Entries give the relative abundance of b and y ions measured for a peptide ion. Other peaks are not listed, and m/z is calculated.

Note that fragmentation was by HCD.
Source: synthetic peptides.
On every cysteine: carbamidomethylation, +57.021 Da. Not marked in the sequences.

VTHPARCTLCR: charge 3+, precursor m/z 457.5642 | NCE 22
• 175.1190(1) = y1
• 201.1234(7) = b2
• 331.6903(1) = b6 2+
• 335.1496(1) = y2
• 338.1823(13) = b3
• 411.7056(1) = b7 2+
• 433.2102(1) = y6 2+
• 448.2337(1) = y3
• 462.2294(1) = b8 2+
• 468.7288(2) = y7 2+
• 517.2551(100) = y8 2+
• 518.7715(1) = b9 2+
• 549.2814(1) = y4
• 585.7846(47) = y9 2+
• 598.7868(1) = b10 2+
• 636.3084(10) = y10 2+
• 709.3120(1) = y5

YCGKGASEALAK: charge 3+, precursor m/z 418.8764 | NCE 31
• 147.1128(67) = y1
• 218.1499(42) = y2
• 324.1013(7) = b2
• 331.2340(19) = y3
• 402.2711(21) = y4
• 437.7533(8) = y9 2+
• 466.2640(28) = y10 2+
• 546.2793(100) = y11 2+
• 618.3457(23) = y6
• 689.3828(10) = y7
• 746.4043(55) = y8
• 924.3880(9) = b9

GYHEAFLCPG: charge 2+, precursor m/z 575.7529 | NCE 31
• 173.0921(100) = y2
• 333.1227(8) = y3
• 353.1532(1) = b6 2+
• 358.1510(5) = b3
• 409.6952(1) = b7 2+
• 487.1936(8) = b4
• 558.2307(13) = b5
• 705.2991(18) = b6
• 818.3832(20) = b7
• 978.4138(17) = b8

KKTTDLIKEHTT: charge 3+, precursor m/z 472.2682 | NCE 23
• 120.0655(11) = y1
• 129.1022(58) = b2 2+
• 221.1132(31) = y2
• 257.1972(7) = b2
• 287.6634(3) = b5 2+
• 308.1585(8) = y5 2+
• 344.2054(14) = b6 2+
• 358.1721(4) = y3
• 364.7005(7) = y6 2+
• 400.7475(11) = b7 2+
• 421.2425(41) = y7 2+
• 464.7949(4) = b8 2+
• 487.2147(6) = y4
• 529.2798(3) = y9 2+
• 574.3195(26) = b5
• 579.8037(45) = y10 2+
• 597.8457(76) = b10 2+
• 615.3097(31) = y5
• 643.8512(100) = y11 2+
• 648.3695(16) = b11 2+
• 687.4036(17) = b6
• 728.3937(7) = y6
• 800.4876(8) = b7

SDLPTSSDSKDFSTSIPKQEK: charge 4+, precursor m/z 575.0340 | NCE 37
• 147.1128(10) = y1
• 203.0663(36) = b2
• 276.1554(4) = y2
• 315.1845(16) = y5 2+
• 316.1503(6) = b3
• 404.2140(12) = y3
• 465.7664(2) = y8 2+
• 498.9315(3) = y13 3+
• 509.2824(2) = y9 2+
• 532.3090(8) = y4
• 566.2845(3) = y15 3+
• 582.8166(2) = y10 2+
• 595.2951(3) = y16 3+
• 601.2828(1) = b6
• 628.9777(2) = y17 3+
• 629.3617(100) = y5
• 640.3301(2) = y11 2+
• 661.3286(8) = y18 3+
• 742.4457(6) = y6
• 747.8936(5) = y13 2+
• 805.4070(4) = y14 2+
• 829.4778(9) = y7
• 848.9230(3) = y15 2+
• 883.4100(3) = b17 2+
• 892.4391(12) = y16 2+
• 930.5255(8) = y8
• 942.9629(11) = y17 2+
• 991.4893(2) = y18 2+
• 1017.5575(8) = y9
• 1164.6259(4) = y10
• 1279.6528(5) = y11

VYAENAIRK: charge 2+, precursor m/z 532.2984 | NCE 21
• 147.1128(5) = y1
• 263.1390(46) = b2
• 303.2139(9) = y2
• 334.1761(14) = b3
• 401.2325(60) = y7 2+
• 416.2980(4) = y3
• 459.2456(4) = b8 2+
• 463.2187(9) = b4
• 482.7642(42) = y8 2+
• 487.3351(4) = y4
• 601.3780(25) = y5
• 730.4206(22) = y6
• 801.4577(100) = y7
• 917.4839(5) = b8
• 964.5211(12) = y8

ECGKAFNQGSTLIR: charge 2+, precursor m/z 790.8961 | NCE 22
• 175.1190(35) = y1
• 288.2030(10) = y2
• 290.0805(18) = b2
• 475.1969(23) = b4
• 546.2341(33) = b5
• 617.8488(20) = y11 2+
• 646.3595(95) = y12 2+
• 693.3025(27) = b6
• 726.3748(84) = y13 2+
• 774.4468(22) = y7
• 807.3454(17) = b7
• 888.4897(45) = y8
• 1035.5582(62) = y9
• 1106.5953(100) = y10
• 1291.7117(17) = y12
• 1406.6732(10) = b13

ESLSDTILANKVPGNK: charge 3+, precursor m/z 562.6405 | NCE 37
• 131.0815(2) = y2 2+
• 147.1128(10) = y1
• 217.0819(12) = b2
• 261.1557(7) = y2
• 318.1772(8) = y3
• 330.1660(5) = b3
• 378.7218(2) = y7 2+
• 414.2403(4) = y8 2+
• 415.2299(100) = y4
• 417.1980(10) = b4
• 470.7823(10) = y9 2+
• 514.2984(12) = y5
• 577.8482(2) = y11 2+
• 635.3617(3) = y12 2+
• 642.3933(3) = y6
• 678.8777(7) = y13 2+
• 684.8721(1) = b13 2+
• 756.4363(9) = y7
• 827.4734(17) = y8
• 940.5574(14) = y9